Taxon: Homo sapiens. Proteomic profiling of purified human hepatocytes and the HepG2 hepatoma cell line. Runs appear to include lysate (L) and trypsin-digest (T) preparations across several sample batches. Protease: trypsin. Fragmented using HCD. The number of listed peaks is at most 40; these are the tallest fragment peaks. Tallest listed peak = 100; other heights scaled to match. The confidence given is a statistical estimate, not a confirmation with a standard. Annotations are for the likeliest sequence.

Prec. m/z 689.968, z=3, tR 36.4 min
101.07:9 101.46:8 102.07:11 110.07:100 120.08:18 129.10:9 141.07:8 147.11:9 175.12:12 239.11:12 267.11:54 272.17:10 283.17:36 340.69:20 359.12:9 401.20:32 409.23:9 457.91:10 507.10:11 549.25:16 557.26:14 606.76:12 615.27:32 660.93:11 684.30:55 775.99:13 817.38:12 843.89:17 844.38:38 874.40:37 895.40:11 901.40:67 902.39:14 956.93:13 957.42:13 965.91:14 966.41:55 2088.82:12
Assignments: 101.07 (immonium Q) | 110.07 (immonium H) | 175.12 (y1) | 239.11 (a2) | 267.11 (b2) | 272.17 (y2) | 283.17 (y4(2+)) | 340.69 (y5(2+)) | 409.23 (y3) | 606.76 (y10-NH3(2+)) | 615.27 (y10(2+)) | 684.30 (parent-NH3(3+)) | 843.89 (y14(2+)) | 901.40 (y15(2+)) | 965.91 (y16(2+))
Peptide matches:
* HEDLQTDESSMDDRHPR - 99%
Modified residues: none | Monoisotopic mass: 2066.8712 Da | Organism: Homo sapiens